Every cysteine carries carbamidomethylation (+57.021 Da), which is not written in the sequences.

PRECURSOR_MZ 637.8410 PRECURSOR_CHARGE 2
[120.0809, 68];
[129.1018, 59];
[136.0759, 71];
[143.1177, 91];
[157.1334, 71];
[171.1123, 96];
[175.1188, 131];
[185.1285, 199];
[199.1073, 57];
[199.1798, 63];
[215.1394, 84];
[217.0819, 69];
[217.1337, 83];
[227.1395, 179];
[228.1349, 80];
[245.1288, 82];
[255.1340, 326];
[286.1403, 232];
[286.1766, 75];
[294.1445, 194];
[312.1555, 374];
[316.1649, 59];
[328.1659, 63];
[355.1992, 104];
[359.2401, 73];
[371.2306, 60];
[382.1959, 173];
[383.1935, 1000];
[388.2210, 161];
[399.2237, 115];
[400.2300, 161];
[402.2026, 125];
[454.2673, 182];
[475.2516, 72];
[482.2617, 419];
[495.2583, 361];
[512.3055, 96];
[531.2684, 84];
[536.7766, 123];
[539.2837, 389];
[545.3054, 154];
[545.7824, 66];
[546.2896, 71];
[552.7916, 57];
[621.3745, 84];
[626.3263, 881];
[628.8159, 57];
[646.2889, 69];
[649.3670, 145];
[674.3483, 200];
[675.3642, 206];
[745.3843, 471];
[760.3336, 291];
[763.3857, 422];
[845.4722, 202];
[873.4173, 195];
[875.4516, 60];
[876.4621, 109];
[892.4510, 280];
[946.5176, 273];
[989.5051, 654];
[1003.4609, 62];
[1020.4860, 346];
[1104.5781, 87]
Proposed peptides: {"AVDLLHPEPQR": "fairly high"}
Modifications: none
Chemical formula: C56H91N17O17
Error: -8.2 ppm
Bond coverage: 7 of 10
From protein: Small ribosomal subunit protein eS27 (rps-27, Q9TXP0)
Location: 4-14
Specificity: one end was not made by the enzyme
Order not shown by the fragments: A1-V2, P7-E8, P9-Q10
Fragment assignments: 143.1177 a2+; 171.1123 b2+; 175.1188 y1+; 286.1403 b3+; 371.2306 a4+; 382.1959 y6++; 399.2237 b4+; 400.2300 y3+; 512.3055 b5+; 552.7916 y9++; 621.3745 a6+; 626.3263 y5+; 649.3670 b6+; 763.3857 y6+; 875.4516 b8+; 876.4621 y7+; 1104.5781 y9+

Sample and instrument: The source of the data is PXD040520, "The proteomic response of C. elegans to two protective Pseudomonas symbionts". Organism: Caenorhabditis elegans. Experimental condition: material: whole body; genotype: wild type; treatment: Escherichia coli OP50 (control); time: 12 h post L4 (young adult); medium: peptone-free medium plates. Digestion was done with trypsin. Setup: Orbitrap Fusion Lumos, HCD.